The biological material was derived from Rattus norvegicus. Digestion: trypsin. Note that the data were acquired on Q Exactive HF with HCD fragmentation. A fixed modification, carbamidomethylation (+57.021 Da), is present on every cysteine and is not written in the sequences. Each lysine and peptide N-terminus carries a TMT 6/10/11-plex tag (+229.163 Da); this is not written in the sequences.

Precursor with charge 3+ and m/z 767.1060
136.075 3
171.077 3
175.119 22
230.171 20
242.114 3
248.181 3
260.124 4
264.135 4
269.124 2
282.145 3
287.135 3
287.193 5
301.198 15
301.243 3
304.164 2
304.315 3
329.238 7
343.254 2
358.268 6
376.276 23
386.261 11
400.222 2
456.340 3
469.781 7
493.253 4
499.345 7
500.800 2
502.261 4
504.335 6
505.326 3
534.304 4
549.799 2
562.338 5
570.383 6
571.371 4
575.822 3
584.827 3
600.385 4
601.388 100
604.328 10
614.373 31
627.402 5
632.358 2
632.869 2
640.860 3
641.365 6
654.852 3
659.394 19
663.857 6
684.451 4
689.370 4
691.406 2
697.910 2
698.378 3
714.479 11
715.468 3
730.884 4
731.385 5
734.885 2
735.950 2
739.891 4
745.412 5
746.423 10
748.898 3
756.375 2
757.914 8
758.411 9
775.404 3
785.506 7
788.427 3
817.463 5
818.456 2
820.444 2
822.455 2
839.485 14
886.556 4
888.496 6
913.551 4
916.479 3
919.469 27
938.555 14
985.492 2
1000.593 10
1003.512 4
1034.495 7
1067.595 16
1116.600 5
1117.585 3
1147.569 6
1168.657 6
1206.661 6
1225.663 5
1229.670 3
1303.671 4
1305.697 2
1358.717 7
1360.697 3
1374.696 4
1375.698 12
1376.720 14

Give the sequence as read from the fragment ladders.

Precursor m/z = 767.1060, charge = 3+, neutral mass = 2298.296 Da.

y ions in order from the C-terminus, measured from water plus a proton (19.018):
y1 376.276: +357.258 = K(+229.16)
y2 504.335: +128.059 = Q
y3 601.388: +97.053 = P
y4 714.479: +113.091 = L/I
y5 785.506: +71.027 = A
y6 886.556: +101.050 = T
Last y -> MH+ (whole peptide): 1412.75 = a stretch of undetermined residues

b series, reading in from the N-terminus, initial value a proton (1.007):
b1 343.254: +342.247 = L/I with the terminal +229.16
b2 456.340: +113.086 = L/I
b3 570.383: +114.043 = N
b4 627.402: +57.019 = G
b6 839.485: +212.083 = perhaps D + P (order unknown)
b7 938.555: +99.070 = V
b8 1067.595: +129.040 = E
b10 1225.663: +158.068 = perhaps A + S, or G + T (order unknown)

Given the precursor mass, the b ion at 1225.663 and the y ion at 886.556 break bonds that are 188.09 apart: perhaps S + T (order unknown)

The steps fix LLNG<gap 212.083>VE<gap 158.068><gap 188.09>TALPQK, where a mass stands for residues that they leave open. L is written for L/I.

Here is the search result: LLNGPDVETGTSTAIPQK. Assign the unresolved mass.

PD weighs 212.080, for the gap of 212.083.
TG weighs 158.069, for the gap of 158.068.
TS weighs 188.080, for the gap of 188.09.
The whole peptide comes to 2298.284 Da, against 2298.296 measured.

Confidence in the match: firm
Ion assignments:
| m/z | ion |
|---|---|
| 230.171 | tag ion |
| 242.114 | int(TGT-18) |
| 260.124 | int(TGT) |
| 269.124 | int(NGP) |
| 301.198 | y3^2+ |
| 343.254 | b1 |
| 358.268 | y1-18 |
| 376.276 | y1 |
| 456.340 | b2 |
| 504.335 | y2 |
| 570.383 | b3 |
| 601.388 | y3 |
| 627.402 | b4 |
| 714.479 | y4 |
| 785.506 | y5 |
| 788.427 | y13^2+ |
| 822.455 | b6-17 |
| 839.485 | b6 |
| 886.556 | y6 |
| 938.555 | b7 |
| 1067.595 | b8 |
| 1225.663 | b10 |
Likely also present: GVIDMGNSLIER, 2+, precursor 766.92. Ions: y1 175.119, y2 304.164, b2 386.261, b3 499.345, b4 614.373, b5 745.412, b7 916.479, y8 919.469, b8 1003.512, y9 1034.495, b9 1116.600, b11 1358.717